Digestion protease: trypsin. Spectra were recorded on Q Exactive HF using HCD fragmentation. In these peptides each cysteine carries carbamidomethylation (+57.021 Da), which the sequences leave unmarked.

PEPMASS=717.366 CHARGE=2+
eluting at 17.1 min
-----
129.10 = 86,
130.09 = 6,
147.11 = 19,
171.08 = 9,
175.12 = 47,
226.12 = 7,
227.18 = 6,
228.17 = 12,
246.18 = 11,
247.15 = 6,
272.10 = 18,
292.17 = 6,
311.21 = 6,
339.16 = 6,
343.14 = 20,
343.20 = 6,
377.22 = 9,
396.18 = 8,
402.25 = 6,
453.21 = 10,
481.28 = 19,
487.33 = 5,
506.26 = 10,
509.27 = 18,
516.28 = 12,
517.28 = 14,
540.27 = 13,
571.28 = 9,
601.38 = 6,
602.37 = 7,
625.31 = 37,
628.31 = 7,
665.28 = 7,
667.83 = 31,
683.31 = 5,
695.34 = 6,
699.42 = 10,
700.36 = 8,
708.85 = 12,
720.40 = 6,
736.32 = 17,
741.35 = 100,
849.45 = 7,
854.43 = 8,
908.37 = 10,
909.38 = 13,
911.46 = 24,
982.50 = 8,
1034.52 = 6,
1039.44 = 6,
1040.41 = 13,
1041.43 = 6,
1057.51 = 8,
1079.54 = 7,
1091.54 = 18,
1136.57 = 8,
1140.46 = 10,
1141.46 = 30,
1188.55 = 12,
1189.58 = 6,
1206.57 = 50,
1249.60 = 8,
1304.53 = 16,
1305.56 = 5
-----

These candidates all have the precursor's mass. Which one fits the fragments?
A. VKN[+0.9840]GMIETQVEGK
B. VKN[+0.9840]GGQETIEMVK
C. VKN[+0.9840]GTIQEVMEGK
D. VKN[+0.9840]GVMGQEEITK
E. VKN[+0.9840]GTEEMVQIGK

B, sequence VKN[+0.9840]GGQETIEMVK.

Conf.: secure
Annotated peaks:
147.11: y1
246.18: y2
377.22: y3
506.26: y4
720.40: y6
849.45: y7
1034.52: y9
1091.54: y10
1206.57: y11
667.83: y12++
228.17: b2
343.20: b3
1057.51: b10
1188.55: b11
129.10: y1-H2O
130.09: y1-NH3
911.46: b9-NH3
708.85: parent-NH3++